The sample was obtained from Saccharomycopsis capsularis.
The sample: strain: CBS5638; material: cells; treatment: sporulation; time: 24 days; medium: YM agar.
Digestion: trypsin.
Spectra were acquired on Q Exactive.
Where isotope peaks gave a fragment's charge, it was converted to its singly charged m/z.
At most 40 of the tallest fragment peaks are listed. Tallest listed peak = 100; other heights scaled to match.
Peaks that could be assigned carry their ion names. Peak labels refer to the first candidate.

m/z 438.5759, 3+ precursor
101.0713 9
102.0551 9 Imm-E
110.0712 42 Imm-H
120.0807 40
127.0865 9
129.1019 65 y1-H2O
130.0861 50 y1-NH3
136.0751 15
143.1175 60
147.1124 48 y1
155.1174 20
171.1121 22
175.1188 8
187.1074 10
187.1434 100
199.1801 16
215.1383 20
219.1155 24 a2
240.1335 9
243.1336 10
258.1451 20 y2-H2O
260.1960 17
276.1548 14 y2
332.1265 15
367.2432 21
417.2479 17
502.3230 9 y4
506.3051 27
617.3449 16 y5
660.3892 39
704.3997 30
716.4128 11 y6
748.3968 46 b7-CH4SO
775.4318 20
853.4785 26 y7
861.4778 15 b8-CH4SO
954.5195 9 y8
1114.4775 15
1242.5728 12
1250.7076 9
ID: M[Oxidation]VLTHVDLIEK
Reliability: 0.99
Formula: C58H100N14O18S
Calculated mass: 1312.7061 Da
Explained intensity: 41%